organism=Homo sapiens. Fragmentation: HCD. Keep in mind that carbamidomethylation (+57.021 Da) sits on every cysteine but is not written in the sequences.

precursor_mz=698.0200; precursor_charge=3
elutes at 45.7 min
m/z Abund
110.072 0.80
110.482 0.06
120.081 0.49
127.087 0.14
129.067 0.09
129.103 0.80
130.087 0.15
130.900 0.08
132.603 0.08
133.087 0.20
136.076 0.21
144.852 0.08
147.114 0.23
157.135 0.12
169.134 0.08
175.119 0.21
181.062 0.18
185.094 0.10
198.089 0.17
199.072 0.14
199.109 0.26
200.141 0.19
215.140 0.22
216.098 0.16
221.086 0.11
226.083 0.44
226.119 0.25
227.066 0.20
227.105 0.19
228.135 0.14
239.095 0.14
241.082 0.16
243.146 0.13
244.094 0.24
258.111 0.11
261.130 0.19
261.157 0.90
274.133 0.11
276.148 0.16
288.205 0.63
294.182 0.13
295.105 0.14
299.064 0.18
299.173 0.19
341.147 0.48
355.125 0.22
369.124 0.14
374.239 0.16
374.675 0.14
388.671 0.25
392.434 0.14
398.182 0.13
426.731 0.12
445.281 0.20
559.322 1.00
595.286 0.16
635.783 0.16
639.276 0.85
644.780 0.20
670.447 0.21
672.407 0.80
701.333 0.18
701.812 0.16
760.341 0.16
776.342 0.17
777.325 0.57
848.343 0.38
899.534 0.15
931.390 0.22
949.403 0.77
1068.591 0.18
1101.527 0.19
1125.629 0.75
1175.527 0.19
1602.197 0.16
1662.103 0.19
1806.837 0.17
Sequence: QDQEGVHATPENLINALNK isolated at M+1
P(correct): 85%
Alternatives: something else, 15%
Matched intensity: 61%
Protein: THO complex subunit 1 (THOC1, Q96FV9)
Measured neutral mass: 2091.038 Da (M+1 peak)
Residues the ladder does not order: Q1-D2, Q3-T9, P10-E11, N12-L13
Marked peaks:
H immonium: 110.072
y1-H2O: 129.103
y1-NH3: 130.087
y1: 147.114
internal-TP: 199.109
internal-NL-CO: 200.141
a2: 216.098
b2-H2O: 226.083
b2-NH3: 227.066
internal-PE: 227.105
internal-NL: 228.135
y2-H2O: 243.146
b2: 244.094
internal-QE: 258.111
y2: 261.157
internal-INA: 299.173
internal-PEN: 341.147
b3-NH3: 355.125
y3: 374.239
b7-H2O(2+): 388.671
y4: 445.281
y5: 559.322
b6-H2O: 639.276
b12-H2O(2+): 644.780
y6: 672.407
b13-H2O(2+): 701.333
b13-NH3(2+): 701.812
b7-H2O: 776.342
b7-NH3: 777.325
y8: 899.534
b9-NH3: 949.403
y10: 1125.629